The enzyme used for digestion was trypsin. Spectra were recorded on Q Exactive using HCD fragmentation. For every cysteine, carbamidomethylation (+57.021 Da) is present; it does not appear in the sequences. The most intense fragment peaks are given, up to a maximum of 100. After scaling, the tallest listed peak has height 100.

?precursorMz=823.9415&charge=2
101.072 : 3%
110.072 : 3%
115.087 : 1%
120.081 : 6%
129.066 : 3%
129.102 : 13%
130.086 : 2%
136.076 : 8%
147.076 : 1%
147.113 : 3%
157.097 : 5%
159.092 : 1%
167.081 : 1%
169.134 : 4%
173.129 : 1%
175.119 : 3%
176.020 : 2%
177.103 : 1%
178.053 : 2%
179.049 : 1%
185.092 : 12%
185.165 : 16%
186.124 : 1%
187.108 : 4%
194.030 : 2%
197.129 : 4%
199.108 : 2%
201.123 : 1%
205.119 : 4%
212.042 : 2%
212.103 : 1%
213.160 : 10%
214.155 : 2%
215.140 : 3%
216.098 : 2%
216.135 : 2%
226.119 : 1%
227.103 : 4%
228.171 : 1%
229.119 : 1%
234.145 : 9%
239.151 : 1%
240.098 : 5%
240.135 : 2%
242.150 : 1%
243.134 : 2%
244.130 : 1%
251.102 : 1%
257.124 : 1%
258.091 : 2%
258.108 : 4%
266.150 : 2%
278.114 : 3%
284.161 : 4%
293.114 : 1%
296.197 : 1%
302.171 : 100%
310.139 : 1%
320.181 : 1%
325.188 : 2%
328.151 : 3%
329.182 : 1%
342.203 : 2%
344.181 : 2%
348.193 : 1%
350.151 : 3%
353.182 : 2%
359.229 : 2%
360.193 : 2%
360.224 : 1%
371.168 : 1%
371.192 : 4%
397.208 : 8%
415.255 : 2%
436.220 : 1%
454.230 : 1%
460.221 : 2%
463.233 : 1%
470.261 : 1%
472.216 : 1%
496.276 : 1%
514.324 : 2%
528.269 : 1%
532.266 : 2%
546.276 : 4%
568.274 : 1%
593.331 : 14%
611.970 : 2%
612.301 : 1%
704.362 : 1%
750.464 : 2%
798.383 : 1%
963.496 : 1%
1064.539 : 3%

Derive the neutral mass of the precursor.
The expression (m/z − 1.00728) × 2 evaluates to 1645.868 Da.

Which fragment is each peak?
- 147.113: y1
- 234.145: y2
- 397.208: y3
- 496.276: y4
- 593.331: y5
- 963.496: y8
- 1064.539: y9
- 213.160: b2
- 342.203: b3
- 470.261: b4
- 129.102: y1-H2O
- 130.086: y1-NH3
- 216.135: y2-H2O
- 704.362: y6-NH3
- 185.165: a2
- 325.188: internal QPV
- 329.182: internal LTN
- 353.182: internal LEQ-H2O
- 360.193: internal PVY
- 371.168: internal NQQ
- 371.192: internal LEQ
- 472.216: internal TNQQ
- 101.072: Imm-Q
- 136.076: Imm-Y

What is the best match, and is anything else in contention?
1) VLEQLTNQQPVYSK (0.99)